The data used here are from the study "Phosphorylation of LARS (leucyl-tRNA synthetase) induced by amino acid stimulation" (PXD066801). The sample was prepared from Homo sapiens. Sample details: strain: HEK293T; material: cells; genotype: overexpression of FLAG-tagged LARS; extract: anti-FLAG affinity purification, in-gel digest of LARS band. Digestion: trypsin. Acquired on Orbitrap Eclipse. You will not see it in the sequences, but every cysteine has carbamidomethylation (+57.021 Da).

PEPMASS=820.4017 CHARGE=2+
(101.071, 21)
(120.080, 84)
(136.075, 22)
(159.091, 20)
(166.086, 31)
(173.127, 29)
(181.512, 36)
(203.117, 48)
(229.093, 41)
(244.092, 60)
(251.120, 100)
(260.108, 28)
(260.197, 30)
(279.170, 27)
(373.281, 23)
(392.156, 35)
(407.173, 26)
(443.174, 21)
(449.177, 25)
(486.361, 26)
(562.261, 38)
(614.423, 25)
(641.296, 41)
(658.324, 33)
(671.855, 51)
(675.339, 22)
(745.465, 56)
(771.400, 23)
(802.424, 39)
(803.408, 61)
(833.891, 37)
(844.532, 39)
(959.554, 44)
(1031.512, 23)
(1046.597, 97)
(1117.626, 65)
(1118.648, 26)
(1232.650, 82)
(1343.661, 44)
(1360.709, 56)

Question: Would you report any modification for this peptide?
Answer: No, there is none to report.

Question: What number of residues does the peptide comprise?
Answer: Residues: 14.

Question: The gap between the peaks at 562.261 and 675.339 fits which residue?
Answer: Here the gap is 113.078, a match for leucine or isoleucine (L/I) with its residue mass of 113.084.

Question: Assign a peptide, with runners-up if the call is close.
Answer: NNYGLLLNENESLF (confidence 99%)

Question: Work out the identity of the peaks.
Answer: 120.08 = imm. F; 136.08 = imm. Y; 166.09 = y1; 229.09 = b2; 279.17 = y2; 392.16 = b3; 449.18 = b4; 562.26 = b5; 658.32 = b6-NH3; 675.34 = b6; 771.40 = b7-NH3; 1031.51 = b9